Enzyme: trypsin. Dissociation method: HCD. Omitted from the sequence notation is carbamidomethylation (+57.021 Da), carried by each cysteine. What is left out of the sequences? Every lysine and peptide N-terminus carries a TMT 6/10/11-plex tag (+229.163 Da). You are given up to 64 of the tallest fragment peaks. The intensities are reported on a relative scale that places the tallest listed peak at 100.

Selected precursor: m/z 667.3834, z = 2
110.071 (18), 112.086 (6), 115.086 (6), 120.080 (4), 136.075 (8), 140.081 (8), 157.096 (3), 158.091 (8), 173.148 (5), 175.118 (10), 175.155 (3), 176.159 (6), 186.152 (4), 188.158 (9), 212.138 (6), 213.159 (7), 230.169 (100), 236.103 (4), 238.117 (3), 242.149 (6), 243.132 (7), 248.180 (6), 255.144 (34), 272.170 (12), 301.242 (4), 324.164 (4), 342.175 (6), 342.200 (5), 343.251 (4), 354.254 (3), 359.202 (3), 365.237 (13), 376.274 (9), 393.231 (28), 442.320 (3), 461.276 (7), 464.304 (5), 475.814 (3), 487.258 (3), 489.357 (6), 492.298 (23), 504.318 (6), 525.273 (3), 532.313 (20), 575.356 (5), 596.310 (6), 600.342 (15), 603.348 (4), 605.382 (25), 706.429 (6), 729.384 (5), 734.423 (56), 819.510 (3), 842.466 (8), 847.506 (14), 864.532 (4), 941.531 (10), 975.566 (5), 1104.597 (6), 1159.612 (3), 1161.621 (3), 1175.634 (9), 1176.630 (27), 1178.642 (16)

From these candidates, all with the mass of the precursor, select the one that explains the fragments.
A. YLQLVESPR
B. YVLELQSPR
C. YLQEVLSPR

B; YVLELQSPR. Matched b and y ion counts: 6 for A, 14 for B and 6 for C.

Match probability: 99%
Peak identities: 112.086 R-NH3 immonium, 136.075 Y immonium, 158.091 y1-NH3+, 175.118 y1+, 213.159 internal VL, 230.169 intact tag, 242.149 internal LQ, 243.132 internal LE, 255.144 y2-NH3+, 272.170 y2+, 342.175 y3-NH3+, 342.200 internal VLE, 359.202 y3+, 365.237 a1+, 393.231 b1+, 464.304 a2+, 487.258 y4+, 492.298 b2+, 600.342 y5+, 605.382 b3+, 706.429 a4+, 729.384 y6+, 734.423 b4+, 819.510 a5+, 842.466 y7+, 847.506 b5+, 941.531 y8+, 975.566 b6+